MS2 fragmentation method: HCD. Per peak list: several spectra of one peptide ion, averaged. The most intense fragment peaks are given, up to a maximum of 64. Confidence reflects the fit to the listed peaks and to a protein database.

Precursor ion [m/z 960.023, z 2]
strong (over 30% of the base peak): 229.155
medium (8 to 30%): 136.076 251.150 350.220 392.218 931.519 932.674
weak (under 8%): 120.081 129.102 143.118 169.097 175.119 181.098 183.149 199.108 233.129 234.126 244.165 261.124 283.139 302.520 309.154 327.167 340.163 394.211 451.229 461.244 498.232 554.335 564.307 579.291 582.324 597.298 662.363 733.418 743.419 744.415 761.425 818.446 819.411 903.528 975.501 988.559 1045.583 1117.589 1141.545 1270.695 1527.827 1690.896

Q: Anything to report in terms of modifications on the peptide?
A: Negative.

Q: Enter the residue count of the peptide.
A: Residues: 20.

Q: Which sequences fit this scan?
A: LHVPAGSVGIGGPQTGVYPL, high

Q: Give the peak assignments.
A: y2 229.155, y3 392.218, b2 251.150, b3 350.220, b7 662.363, b8 761.425, b9 818.446, b11 988.559, b12 1045.583, b14 1270.695, b17 1527.827, b18 1690.896, b8-H2O 743.419, int PA 169.097, int YP-CO 233.129, int YP 261.124, int GPQ 283.139, int PQT-H2O 309.154, int PQT 327.167, int GGPQ 340.163, imm(Y) 136.076

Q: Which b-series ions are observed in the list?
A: b2, b3, b7, b8, b9, b11, b12, b14, b17 and b18.

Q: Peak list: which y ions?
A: y2 and y3.

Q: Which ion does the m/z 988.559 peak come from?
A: The signal at m/z 988.559 corresponds to b11, namely the first 11 residues (LHVPAGSVGIG), charge 1+.